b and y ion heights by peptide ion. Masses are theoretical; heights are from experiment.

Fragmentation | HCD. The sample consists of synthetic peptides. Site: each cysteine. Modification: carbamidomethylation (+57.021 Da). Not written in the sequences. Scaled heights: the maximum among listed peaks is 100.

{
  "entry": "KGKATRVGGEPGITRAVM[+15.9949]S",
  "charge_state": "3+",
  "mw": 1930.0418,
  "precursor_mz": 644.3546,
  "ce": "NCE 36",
  "msms": [
  {"peak_mz": 106.050, "intensity": 13, "ion": "y(1)"},
  {"peak_mz": 186.124, "intensity": 38, "ion": "b(2)"},
  {"peak_mz": 253.085, "intensity": 21, "ion": "y(2)"},
  {"peak_mz": 314.219, "intensity": 10, "ion": "b(3)"},
  {"peak_mz": 321.706, "intensity": 8, "ion": "b(6)^2+"},
  {"peak_mz": 428.262, "intensity": 5, "ion": "b(9)^2+"},
  {"peak_mz": 474.253, "intensity": 41, "ion": "y(9)^2+"},
  {"peak_mz": 492.783, "intensity": 54, "ion": "b(10)^2+"},
  {"peak_mz": 541.309, "intensity": 8, "ion": "b(11)^2+"},
  {"peak_mz": 569.820, "intensity": 10, "ion": "b(12)^2+"},
  {"peak_mz": 626.362, "intensity": 10, "ion": "b(13)^2+"},
  {"peak_mz": 676.886, "intensity": 5, "ion": "b(14)^2+"},
  {"peak_mz": 680.340, "intensity": 21, "ion": "y(6)"},
  {"peak_mz": 754.936, "intensity": 5, "ion": "b(15)^2+"},
  {"peak_mz": 773.904, "intensity": 15, "ion": "y(15)^2+"},
  {"peak_mz": 793.424, "intensity": 8, "ion": "y(7)"},
  {"peak_mz": 809.422, "intensity": 44, "ion": "y(16)^2+"},
  {"peak_mz": 839.989, "intensity": 8, "ion": "b(17)^2+"},
  {"peak_mz": 850.445, "intensity": 21, "ion": "y(8)"},
  {"peak_mz": 855.516, "intensity": 3, "ion": "b(9)"},
  {"peak_mz": 873.470, "intensity": 26, "ion": "y(17)^2+"},
  {"peak_mz": 901.981, "intensity": 100, "ion": "y(18)^2+"},
  {"peak_mz": 947.498, "intensity": 26, "ion": "y(9)"},
  {"peak_mz": 984.559, "intensity": 21, "ion": "b(10)"}
]
}

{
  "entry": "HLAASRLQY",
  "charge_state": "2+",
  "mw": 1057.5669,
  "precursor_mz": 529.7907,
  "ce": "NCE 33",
  "msms": [
  {"peak_mz": 182.081, "intensity": 3, "ion": "y(1)"},
  {"peak_mz": 251.150, "intensity": 53, "ion": "b(2)"},
  {"peak_mz": 310.140, "intensity": 1, "ion": "y(2)"},
  {"peak_mz": 322.187, "intensity": 3, "ion": "b(3)"},
  {"peak_mz": 393.224, "intensity": 1, "ion": "b(4)"},
  {"peak_mz": 439.254, "intensity": 5, "ion": "b(8)^2+"},
  {"peak_mz": 666.357, "intensity": 4, "ion": "y(5)"},
  {"peak_mz": 737.394, "intensity": 15, "ion": "y(6)"},
  {"peak_mz": 808.431, "intensity": 100, "ion": "y(7)"},
  {"peak_mz": 921.515, "intensity": 41, "ion": "y(8)"}
]
}

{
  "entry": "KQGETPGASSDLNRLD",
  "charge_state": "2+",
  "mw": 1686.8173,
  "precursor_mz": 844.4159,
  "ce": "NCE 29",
  "msms": [
  {"peak_mz": 257.161, "intensity": 9, "ion": "b(2)"},
  {"peak_mz": 314.182, "intensity": 3, "ion": "b(3)"},
  {"peak_mz": 403.230, "intensity": 2, "ion": "y(3)"},
  {"peak_mz": 443.225, "intensity": 9, "ion": "b(4)"},
  {"peak_mz": 517.273, "intensity": 5, "ion": "y(4)"},
  {"peak_mz": 544.273, "intensity": 29, "ion": "b(5)"},
  {"peak_mz": 572.783, "intensity": 12, "ion": "y(11)^2+"},
  {"peak_mz": 623.307, "intensity": 4, "ion": "y(12)^2+"},
  {"peak_mz": 630.357, "intensity": 27, "ion": "y(5)"},
  {"peak_mz": 641.325, "intensity": 2, "ion": "b(6)"},
  {"peak_mz": 698.347, "intensity": 2, "ion": "b(7)"},
  {"peak_mz": 721.355, "intensity": 12, "ion": "b(14)^2+"},
  {"peak_mz": 745.384, "intensity": 3, "ion": "y(6)"},
  {"peak_mz": 769.384, "intensity": 7, "ion": "b(8)"},
  {"peak_mz": 777.897, "intensity": 14, "ion": "b(15)^2+"},
  {"peak_mz": 780.368, "intensity": 8, "ion": "y(15)^2+"},
  {"peak_mz": 832.416, "intensity": 9, "ion": "y(7)"},
  {"peak_mz": 856.416, "intensity": 2, "ion": "b(9)"},
  {"peak_mz": 919.448, "intensity": 16, "ion": "y(8)"},
  {"peak_mz": 990.485, "intensity": 4, "ion": "y(9)"},
  {"peak_mz": 1047.506, "intensity": 11, "ion": "y(10)"},
  {"peak_mz": 1058.475, "intensity": 8, "ion": "b(11)"},
  {"peak_mz": 1144.559, "intensity": 100, "ion": "y(11)"},
  {"peak_mz": 1171.559, "intensity": 2, "ion": "b(12)"},
  {"peak_mz": 1245.607, "intensity": 23, "ion": "y(12)"},
  {"peak_mz": 1374.650, "intensity": 2, "ion": "y(13)"},
  {"peak_mz": 1431.671, "intensity": 23, "ion": "y(14)"},
  {"peak_mz": 1559.730, "intensity": 2, "ion": "y(15)"}
]
}

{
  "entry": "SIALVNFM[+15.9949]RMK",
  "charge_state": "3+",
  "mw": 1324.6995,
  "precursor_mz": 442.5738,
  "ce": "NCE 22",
  "msms": [
  {"peak_mz": 201.123, "intensity": 12, "ion": "b(2)"},
  {"peak_mz": 272.160, "intensity": 2, "ion": "b(3)"},
  {"peak_mz": 421.704, "intensity": 1, "ion": "y(6)^2+"},
  {"peak_mz": 471.238, "intensity": 7, "ion": "y(7)^2+"},
  {"peak_mz": 527.780, "intensity": 9, "ion": "y(8)^2+"},
  {"peak_mz": 563.299, "intensity": 100, "ion": "y(9)^2+"},
  {"peak_mz": 619.841, "intensity": 1, "ion": "y(10)^2+"},
  {"peak_mz": 842.401, "intensity": 2, "ion": "y(6)"}
]
}